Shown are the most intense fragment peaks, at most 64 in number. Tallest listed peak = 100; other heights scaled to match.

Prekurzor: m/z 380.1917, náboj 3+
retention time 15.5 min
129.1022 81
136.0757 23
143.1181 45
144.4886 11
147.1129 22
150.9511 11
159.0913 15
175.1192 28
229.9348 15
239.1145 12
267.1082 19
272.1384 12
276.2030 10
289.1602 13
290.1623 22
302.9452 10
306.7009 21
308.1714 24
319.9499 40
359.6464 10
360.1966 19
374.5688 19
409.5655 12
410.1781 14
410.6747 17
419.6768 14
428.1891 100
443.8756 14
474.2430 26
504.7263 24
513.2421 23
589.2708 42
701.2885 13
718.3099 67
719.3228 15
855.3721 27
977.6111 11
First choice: LGIHEDNANR
Estimated confidence: very high, 99%
Theoretical neutral mass: 1137.5527 Da | Share of listed intensity explained: 56%
Fragment ions: 143.1181 [a2], 175.1192 [y1], 239.1145 [int(HE-CO)], 267.1082 [int(HE)], 272.1384 [y2-NH3], 289.1602 [y2], 308.1714 [int(GIH)], 360.1966 [y3], 419.6768 [y7-NH3++], 428.1891 [y7++], 474.2430 [y4], 504.7263 [y9-NH3++], 513.2421 [y9++], 589.2708 [y5], 701.2885 [y6-NH3], 718.3099 [y6], 855.3721 [y7]

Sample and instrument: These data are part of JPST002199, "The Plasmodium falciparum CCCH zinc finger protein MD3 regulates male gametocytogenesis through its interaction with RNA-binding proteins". Proteolysis: trypsin. The experiment used HCD for fragmentation.